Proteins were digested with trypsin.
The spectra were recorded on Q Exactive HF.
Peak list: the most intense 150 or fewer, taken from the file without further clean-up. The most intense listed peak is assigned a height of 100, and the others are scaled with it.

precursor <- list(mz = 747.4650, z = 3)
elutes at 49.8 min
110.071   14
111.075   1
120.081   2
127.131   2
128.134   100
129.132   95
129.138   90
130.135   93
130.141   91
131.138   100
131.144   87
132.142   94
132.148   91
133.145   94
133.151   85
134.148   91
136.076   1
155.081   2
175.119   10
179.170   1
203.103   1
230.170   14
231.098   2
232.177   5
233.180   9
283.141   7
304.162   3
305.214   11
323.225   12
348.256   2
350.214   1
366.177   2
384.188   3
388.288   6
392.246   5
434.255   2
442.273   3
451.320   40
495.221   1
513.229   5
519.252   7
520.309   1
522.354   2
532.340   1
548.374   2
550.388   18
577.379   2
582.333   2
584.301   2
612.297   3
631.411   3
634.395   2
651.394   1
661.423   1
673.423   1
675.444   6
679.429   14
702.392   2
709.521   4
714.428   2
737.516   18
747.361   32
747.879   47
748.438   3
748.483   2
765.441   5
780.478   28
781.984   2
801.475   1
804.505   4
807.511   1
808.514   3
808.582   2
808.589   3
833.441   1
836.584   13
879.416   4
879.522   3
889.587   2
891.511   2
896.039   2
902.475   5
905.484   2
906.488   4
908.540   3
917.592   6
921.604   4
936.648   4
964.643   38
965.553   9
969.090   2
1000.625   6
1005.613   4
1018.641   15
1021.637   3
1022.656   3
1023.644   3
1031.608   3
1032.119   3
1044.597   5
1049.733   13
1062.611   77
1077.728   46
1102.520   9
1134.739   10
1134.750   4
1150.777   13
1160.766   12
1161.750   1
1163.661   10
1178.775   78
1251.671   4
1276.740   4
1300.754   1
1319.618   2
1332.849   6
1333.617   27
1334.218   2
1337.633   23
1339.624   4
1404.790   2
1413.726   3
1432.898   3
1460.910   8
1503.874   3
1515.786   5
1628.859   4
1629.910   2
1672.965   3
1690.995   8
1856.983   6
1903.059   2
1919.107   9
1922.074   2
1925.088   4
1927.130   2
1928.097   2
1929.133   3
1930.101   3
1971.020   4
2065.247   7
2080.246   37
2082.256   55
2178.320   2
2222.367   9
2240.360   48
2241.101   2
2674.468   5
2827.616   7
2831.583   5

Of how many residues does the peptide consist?
Number of residues: 12.

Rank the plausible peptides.
1. [+304.2071]-K[+304.2071]VQLTPGQTEVK[+304.2071] (99%)

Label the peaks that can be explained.
127.131 (reporter), 128.134 (reporter), 129.132 (reporter), 129.138 (reporter), 130.135 (reporter), 130.141 (reporter), 131.138 (reporter), 131.144 (reporter), 132.142 (reporter), 132.148 (reporter), 133.145 (reporter), 133.151 (reporter), 134.148 (reporter), 155.081 (int PG), 203.103 (int TE-CO), 231.098 (int TE), 283.141 (int PGQ), 305.214 (cleaved tag), 384.188 (int TPGQ), 451.320 (y1), 513.229 (int PGQTE), 550.388 (y2), 582.333 (y8^2), 612.297 (int PGQTEV), 661.423 (y3-H2O), 679.429 (y3), 709.521 (a1), 737.516 (b1), 780.478 (y4), 808.589 (a2), 836.584 (b2), 891.511 (y5-NH3), 908.540 (y5), 936.648 (a3), 964.643 (b3), 965.553 (y6), 1044.597 (y7-H2O), 1049.733 (a4), 1062.611 (y7), 1077.728 (b4), 1150.777 (a5), 1160.766 (b5-H2O), 1161.750 (b5-NH3), 1163.661 (y8), 1178.775 (b5), 1276.740 (y9), 1332.849 (b7), 1404.790 (y10), 1460.910 (b8), 1503.874 (y11), 1690.995 (b10)

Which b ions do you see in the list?
b1, b2, b3, b4, b5, b7, b8 and b10.

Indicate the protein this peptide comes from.
E3 ubiquitin-protein ligase UBR4 (Ubr4, Q2TL32), residues 3628 to 3639.

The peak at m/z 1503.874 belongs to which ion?
The signal at m/z 1503.874 corresponds to y11, namely the last 11 residues (VQLTPGQTEVK), charge 1+.

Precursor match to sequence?
The calculated m/z comes out at 747.4647, for an error of +0.5 ppm.